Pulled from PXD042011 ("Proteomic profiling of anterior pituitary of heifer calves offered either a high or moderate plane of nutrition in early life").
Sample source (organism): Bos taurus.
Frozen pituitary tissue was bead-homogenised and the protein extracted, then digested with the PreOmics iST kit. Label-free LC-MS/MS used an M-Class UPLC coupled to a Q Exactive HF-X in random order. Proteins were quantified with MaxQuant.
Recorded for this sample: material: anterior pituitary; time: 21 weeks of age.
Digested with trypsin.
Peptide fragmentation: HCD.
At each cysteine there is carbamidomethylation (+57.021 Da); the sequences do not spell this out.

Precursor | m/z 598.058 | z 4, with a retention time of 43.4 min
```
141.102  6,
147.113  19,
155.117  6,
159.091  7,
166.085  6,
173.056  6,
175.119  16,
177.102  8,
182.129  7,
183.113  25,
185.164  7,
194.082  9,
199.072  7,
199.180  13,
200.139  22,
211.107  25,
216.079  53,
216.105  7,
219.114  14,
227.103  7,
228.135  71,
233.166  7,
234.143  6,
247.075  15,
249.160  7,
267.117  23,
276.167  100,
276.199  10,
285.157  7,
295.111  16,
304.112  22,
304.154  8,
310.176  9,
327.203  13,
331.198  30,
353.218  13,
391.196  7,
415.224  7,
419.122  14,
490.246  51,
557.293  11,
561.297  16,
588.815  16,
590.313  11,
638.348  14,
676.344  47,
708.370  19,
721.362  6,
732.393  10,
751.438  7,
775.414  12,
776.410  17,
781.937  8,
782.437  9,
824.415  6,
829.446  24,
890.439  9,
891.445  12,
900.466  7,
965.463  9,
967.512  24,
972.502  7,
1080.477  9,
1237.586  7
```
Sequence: INGLENRVEVGKDQEFAVDTR [90%]
Modifications: none; Share of listed intensity explained: 30%; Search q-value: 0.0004; From protein: Filamin B (FLNB, E1BKX7); Location: 949-969; Organism: Bos taurus
Fragment annotation:
* 175.119 = y1
* 200.139 = a2
* 211.107 = b2-NH3
* 228.135 = b2
* 276.167 = y2
* 285.157 = b3
* 391.196 = y3
* 561.297 = y5
* 708.370 = y6
* 721.362 = y19+++
* 965.463 = y8
* 1080.477 = y9
Looks chimeric with: GDMDVSVPSMR, charge 2, m/z 597.27; its peaks: b2 173.056, b4 419.122, y4 490.246, y6 676.344, y7 775.414, y8 890.439